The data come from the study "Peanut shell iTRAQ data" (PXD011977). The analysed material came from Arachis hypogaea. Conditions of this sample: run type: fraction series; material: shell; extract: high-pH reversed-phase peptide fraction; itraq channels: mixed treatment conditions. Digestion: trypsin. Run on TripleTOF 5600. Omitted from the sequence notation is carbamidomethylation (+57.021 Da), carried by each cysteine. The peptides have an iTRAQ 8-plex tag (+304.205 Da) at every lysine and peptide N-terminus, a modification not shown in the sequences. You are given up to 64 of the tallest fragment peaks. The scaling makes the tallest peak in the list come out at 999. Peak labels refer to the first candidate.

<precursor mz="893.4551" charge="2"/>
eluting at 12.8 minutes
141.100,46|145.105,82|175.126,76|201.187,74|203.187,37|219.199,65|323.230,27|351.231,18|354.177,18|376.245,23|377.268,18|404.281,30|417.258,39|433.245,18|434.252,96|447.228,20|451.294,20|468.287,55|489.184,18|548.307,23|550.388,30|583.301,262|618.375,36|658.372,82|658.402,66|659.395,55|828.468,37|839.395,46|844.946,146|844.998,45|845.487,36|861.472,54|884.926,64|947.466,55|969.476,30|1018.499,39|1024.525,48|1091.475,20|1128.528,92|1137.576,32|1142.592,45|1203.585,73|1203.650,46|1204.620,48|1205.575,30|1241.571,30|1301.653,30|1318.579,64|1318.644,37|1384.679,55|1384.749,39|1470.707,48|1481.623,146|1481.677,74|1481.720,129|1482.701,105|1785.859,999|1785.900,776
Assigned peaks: 658.37 [y5], 947.47 [y8], 1018.50 [y9], 1203.59 [y11], 1318.64 [y12], 583.30 [b2], 1128.53 [b8], 1241.57 [b9], 1482.70 [b11], 884.93 [p-NH3++]
Best candidate: YN(+0.98)GQASSDIQLER
Estimated probability: 60%
Close rivals: other (prob. 40%)
Precursor neutral mass: 1784.896 Da